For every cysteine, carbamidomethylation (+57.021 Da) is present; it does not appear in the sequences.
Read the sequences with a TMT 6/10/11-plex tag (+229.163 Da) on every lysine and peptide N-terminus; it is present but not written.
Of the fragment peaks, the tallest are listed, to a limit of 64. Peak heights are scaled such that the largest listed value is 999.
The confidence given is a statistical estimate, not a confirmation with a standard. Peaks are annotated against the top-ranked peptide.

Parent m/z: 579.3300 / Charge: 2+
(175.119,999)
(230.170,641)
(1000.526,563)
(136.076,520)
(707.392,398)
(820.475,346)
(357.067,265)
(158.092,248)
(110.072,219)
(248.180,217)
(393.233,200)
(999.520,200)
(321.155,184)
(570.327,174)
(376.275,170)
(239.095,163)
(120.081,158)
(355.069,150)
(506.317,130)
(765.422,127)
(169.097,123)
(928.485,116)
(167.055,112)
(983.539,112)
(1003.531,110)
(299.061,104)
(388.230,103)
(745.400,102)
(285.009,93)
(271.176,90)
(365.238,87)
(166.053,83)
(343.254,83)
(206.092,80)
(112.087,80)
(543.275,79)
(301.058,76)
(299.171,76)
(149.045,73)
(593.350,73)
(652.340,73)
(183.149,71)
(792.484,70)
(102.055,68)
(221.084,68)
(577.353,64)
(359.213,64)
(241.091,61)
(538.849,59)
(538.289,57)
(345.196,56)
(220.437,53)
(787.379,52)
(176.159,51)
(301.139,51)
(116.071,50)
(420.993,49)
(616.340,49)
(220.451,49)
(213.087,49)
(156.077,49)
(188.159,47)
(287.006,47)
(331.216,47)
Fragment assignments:
m/z 175.119: y1+
m/z 652.340: y5+
m/z 765.422: y6+
m/z 393.233: b1+
m/z 506.317: b2+
m/z 593.350: b3+
m/z 707.392: b4+
m/z 820.475: b5+
m/z 983.539: b6+
m/z 158.092: y1-NH3+
m/z 321.155: y2-NH3+
m/z 365.238: a1+
m/z 792.484: a5+
m/z 570.327: p-H2O++
m/z 112.087: imm R-NH3
m/z 136.076: imm Y
m/z 230.170: tag ion
Call: YLSNLYR 98%
Precursor mass error: +0.9 ppm
Explained intensity: 48%

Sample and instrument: The sample material stems from Oceanidesulfovibrio marinus. Sample details: run type: fraction series; strain: CS1; material: cells. Enzymatic digestion was performed using trypsin. Data were collected with HCD fragmentation on Q Exactive Plus.